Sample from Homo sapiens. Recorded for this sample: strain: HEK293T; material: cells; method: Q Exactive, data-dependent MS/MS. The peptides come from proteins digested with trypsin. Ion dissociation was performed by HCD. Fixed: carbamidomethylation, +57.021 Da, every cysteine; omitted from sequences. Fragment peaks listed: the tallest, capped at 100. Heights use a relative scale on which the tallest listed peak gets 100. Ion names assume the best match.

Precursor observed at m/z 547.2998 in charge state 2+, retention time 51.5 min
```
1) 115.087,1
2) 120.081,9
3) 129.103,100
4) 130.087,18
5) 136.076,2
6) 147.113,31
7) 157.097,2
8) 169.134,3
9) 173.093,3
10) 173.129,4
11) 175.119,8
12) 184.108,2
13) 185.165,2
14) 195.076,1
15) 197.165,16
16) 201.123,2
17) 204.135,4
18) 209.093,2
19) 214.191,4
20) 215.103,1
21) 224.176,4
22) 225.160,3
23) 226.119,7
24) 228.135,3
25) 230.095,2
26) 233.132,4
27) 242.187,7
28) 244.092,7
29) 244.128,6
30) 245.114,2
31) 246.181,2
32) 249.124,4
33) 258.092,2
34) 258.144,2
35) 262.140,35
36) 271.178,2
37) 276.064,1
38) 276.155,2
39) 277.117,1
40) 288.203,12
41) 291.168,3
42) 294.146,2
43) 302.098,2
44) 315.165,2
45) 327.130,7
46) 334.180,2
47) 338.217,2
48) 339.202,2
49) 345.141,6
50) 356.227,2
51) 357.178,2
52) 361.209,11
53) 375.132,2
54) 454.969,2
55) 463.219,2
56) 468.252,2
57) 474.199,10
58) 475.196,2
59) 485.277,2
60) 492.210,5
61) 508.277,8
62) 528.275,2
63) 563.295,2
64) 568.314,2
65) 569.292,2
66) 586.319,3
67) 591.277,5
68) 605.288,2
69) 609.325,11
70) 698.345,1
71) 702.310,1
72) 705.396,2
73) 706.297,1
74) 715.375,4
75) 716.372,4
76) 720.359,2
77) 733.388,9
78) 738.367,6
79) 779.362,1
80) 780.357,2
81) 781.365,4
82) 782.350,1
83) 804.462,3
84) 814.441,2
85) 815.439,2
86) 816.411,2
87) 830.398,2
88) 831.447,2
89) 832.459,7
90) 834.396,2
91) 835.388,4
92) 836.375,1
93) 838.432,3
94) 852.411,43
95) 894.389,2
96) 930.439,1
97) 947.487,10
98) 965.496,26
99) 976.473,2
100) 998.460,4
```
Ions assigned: y1-H2O = 129.10, y7 = 852.41, y2 = 262.14, y1 = 147.11, y8 = 965.50, y1-NH3 = 130.09, y3 = 361.21, y5 = 609.33, b8 = 947.49, immonium F = 120.08, b6 = 733.39, y4 = 508.28, b7 = 832.46, b2 = 242.19, internal-NE = 244.09, internal-NET-H2O = 327.13, y6 = 738.37, y2-H2O = 244.13, internal-NET = 345.14, internal-NETF = 492.21, a2 = 214.19, y7-NH3 = 835.39, b2-H2O = 224.18, internal-TF = 249.12, b6-H2O = 715.38, b2-NH3 = 225.16, b5 = 586.32, a7 = 804.46, internal-IN = 228.14, b4 = 485.28, b3-NH3 = 339.20, internal-TFVD = 463.22, b7-NH3 = 815.44, y2-NH3 = 245.11, a6 = 705.40, b7-H2O = 814.44, internal-INE = 357.18, y6-H2O = 720.36, b5-H2O = 568.31, y7-H2O = 834.40, b3-H2O = 338.22, b5-NH3 = 569.29, b3 = 356.23, internal-VD = 215.10
Proposed peptides:
#1 KINETFVDK (confidence 0.99)
Modified residues: none; Monoisotopic mass: 1092.5815 Da; Error: +3.2 ppm; Bond coverage: 8 of 8; Source protein: Peptidyl-prolyl cis-trans isomerase-like 4 (PPIL4, Q8WUA2); Species: Homo sapiens; Residues the ladder does not order: none